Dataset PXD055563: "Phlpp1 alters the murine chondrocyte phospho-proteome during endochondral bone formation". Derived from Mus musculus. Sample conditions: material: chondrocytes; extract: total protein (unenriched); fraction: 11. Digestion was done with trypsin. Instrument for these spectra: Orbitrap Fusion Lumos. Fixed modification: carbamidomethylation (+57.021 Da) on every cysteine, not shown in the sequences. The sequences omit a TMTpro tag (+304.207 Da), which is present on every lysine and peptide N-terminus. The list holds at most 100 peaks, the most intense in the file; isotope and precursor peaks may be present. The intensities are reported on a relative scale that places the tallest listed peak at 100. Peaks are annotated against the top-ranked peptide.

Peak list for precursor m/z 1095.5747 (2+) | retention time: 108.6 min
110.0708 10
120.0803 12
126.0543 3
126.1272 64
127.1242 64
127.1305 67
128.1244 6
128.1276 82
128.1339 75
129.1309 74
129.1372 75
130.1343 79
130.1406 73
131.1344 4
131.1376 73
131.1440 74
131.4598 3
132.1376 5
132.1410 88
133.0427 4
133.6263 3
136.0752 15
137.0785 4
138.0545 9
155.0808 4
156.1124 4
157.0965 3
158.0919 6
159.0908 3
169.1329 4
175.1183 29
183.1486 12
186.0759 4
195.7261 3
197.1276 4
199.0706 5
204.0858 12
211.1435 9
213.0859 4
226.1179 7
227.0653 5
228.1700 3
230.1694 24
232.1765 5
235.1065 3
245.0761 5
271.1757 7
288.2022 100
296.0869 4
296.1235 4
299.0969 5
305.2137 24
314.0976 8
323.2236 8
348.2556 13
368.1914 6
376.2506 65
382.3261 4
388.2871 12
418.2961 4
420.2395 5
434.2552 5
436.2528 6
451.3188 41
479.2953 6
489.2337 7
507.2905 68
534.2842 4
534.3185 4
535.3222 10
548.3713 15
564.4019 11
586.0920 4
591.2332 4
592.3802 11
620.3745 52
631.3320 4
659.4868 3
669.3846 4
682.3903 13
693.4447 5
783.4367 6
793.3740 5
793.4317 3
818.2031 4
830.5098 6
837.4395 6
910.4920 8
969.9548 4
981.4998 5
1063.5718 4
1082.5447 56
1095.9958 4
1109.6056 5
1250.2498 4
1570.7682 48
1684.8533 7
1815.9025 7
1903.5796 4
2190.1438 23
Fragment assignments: 175.1183 y_1 +R, 288.2022 y_2 +L, 837.4395 y_7, 981.4998 y_9 +GS, 1082.5447 y_10 +T, 1570.7682 y_14, 376.2506 b_1 +A, 507.2905 b_2 +M, 620.3745 b_3 +L, 830.5098 b_5 +PL, 158.0919 y_1-NH3, 271.1757 y_2-NH3, 348.2556 a_1, 479.2953 a_2, 592.3802 a_3, 2190.1438 precursor, 183.1486 int. LP-CO, 211.1435 int. LP, 489.2337 int. PLYD, 136.0752 imm(Y), 305.2137 intact tag, 126.1272 reporter, 127.1242 reporter, 127.1305 reporter, 128.1244 reporter, 128.1276 reporter, 128.1339 reporter, 129.1309 reporter, 129.1372 reporter, 130.1343 reporter, 130.1406 reporter, 131.1344 reporter, 131.1376 reporter, 131.1440 reporter, 132.1376 reporter, 132.1410 reporter, 137.0785 imm(Y) isotope
Best match: AMLPLYDTGSGTIYDLR [very strong, 99%]
Modifications: only the fixed ones
Chemical formula: C92[13C]7H157N21[15N]2O30S
Calculated mass: 2189.1363 Da
Bond coverage: 9 of 16
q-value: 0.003
Protein match: D-glucuronyl C5-epimerase (Glce, Q9EPS3)
Protein's organism: Mus musculus